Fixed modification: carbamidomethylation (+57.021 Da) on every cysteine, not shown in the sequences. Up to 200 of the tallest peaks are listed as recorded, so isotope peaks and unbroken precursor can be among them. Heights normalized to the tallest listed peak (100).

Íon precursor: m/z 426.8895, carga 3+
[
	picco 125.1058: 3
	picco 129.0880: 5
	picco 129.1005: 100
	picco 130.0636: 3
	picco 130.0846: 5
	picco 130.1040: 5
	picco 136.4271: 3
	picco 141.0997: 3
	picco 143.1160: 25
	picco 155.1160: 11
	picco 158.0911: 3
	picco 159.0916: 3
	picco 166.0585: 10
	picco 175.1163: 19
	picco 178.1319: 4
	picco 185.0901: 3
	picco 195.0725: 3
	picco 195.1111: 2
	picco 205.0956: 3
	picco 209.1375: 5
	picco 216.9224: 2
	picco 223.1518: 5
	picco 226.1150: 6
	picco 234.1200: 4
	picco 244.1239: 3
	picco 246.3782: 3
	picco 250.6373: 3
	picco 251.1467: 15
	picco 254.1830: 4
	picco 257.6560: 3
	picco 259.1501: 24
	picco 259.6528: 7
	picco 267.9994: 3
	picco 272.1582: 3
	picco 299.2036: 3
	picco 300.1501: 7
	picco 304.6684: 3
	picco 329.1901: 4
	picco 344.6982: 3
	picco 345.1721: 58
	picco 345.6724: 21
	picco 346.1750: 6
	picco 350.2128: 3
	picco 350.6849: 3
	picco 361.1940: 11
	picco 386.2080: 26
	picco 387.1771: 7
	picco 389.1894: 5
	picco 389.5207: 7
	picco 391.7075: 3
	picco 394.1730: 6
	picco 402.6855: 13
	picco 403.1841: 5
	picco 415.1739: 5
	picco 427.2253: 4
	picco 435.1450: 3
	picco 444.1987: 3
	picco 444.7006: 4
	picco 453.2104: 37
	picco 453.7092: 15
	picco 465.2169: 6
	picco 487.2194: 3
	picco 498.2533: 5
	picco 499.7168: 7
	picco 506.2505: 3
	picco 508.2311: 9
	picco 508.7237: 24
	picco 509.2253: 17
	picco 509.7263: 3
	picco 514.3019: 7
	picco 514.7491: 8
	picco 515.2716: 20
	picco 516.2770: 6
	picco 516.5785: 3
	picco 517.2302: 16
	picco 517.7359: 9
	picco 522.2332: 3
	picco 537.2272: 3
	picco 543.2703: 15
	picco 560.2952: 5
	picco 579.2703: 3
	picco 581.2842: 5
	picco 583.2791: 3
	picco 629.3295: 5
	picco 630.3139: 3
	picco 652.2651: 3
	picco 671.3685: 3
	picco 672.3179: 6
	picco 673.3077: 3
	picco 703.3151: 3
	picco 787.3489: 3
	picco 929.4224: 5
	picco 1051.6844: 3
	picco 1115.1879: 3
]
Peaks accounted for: y1 +R = 175.1163, y3 +GP = 329.1901, y4 +G = 386.2080, y5 +K = 514.3019, y5^2+ = 257.6560, y6 +D = 629.3295, y7^2+ +A = 350.6849, y9 +ND = 929.4224, y9^2+ = 465.2169, y10^2+ +V = 514.7491, y11^2+ +H = 583.2791, y11^3+ = 389.1894, b2 +LH = 251.1467, b3 +V = 350.2128, y1-17 = 158.0911, a2 = 223.1518, y11^3+ M+1 = 389.5207
Assignment: LHVNDADKGGPR
How sure: 99%
Modifications: none
Formula: C53H87N19O18
Calculated mass: 1277.6476 Da
Matched intensity: 16%
Backbone bonds with an ion: 9 of 11
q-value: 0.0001
Order not shown by the fragments: N4-D5, G10-P11

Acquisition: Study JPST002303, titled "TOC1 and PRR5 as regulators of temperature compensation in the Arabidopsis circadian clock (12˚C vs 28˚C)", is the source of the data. Taxon: Arabidopsis thaliana. The proteins underwent trypsin digestion. The fragmentation method was HCD, and the measurements were made on Orbitrap Exploris 480.